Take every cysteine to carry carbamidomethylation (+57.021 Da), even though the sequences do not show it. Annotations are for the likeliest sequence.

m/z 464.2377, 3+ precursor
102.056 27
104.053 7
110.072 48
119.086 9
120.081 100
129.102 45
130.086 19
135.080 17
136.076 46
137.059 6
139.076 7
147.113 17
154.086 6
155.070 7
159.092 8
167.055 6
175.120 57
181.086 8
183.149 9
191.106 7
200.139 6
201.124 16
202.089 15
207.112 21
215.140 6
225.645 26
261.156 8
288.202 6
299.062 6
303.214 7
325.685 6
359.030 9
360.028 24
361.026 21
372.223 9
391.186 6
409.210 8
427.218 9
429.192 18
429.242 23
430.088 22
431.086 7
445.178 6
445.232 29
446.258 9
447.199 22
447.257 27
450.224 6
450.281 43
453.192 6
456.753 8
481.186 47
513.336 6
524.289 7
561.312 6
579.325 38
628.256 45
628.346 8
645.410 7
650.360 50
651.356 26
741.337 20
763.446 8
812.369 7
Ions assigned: imm. E 102.056, imm. M 104.053, imm. H 110.072, imm. F 120.081, y1 175.120, y3(2+) 225.645, y2 303.214, y5(2+) 325.685, y3 450.281, a4 453.192, b4 481.186, y8(2+) 524.289, y4-18 561.312, y4 579.325, b5 628.256, y5 650.360, b6 741.337, y6 763.446, b7 812.369
Candidate peptides:
  M(ox)VN(-nh3)HFIAEFKR: medium, 75%
Neutral mass: 1389.691 Da

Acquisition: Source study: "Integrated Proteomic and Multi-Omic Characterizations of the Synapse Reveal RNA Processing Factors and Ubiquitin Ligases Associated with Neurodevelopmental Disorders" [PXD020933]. The study's record names Homo sapiens and Mus musculus. Experimental condition: strain: hiPSC-derived induced neurons; material: induced neurons; time: 3 weeks; extract: postsynaptic density fraction. Proteins were subjected to digestion with trypsin. Fragment spectra were generated by HCD and measured on Q Exactive.